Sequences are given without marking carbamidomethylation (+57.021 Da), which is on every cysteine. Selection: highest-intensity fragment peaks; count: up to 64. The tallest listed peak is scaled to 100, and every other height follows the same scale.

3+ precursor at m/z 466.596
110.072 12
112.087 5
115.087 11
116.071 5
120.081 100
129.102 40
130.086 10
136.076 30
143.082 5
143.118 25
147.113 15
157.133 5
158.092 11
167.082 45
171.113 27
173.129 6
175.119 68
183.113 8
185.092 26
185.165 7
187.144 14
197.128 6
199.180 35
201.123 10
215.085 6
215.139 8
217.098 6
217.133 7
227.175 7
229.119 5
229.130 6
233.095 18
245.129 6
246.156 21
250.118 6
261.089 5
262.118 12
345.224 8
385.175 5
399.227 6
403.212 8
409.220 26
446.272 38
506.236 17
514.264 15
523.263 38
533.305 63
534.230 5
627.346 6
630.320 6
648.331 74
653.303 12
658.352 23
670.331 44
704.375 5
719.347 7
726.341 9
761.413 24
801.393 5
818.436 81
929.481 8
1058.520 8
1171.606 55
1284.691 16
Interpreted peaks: 175.119 (y1 +R) | 446.272 (y4 +GTL) | 658.352 (y6 +PD) | 929.481 (y8 +RD) | 1058.520 (y9 +E) | 1171.606 (y10 +I) | 1284.691 (y11 +I) | 227.175 (b2 +II) | 158.092 (y1-NH3) | 199.180 (a2) | 514.264 (int(IERD)) | 112.087 (immonium R-NH3)
Candidates, best first:
1) IIIERDPDGTLR (prob. 0.99)
Mods: none
Elemental formula: C60H104N18O20
Theoretical neutral mass: 1396.7674 Da
Matched intensity: 23%
Bonds covered: 7 of 11
Neutral mass: 1396.766 Da

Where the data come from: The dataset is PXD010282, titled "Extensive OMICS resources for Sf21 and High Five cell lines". Organisms in this study: Spodoptera frugiperda and Trichoplusia ni. Experimental condition: strain: Sf21; material: cells; extract: tryptic peptides, high pH reversed-phase prefractionated; method: MaxQuant Andromeda peak list, HCD FTMS. Peptides were generated by digestion with trypsin. Processing: isotope clusters collapsed and converted to charge 1; other peaks left as measured.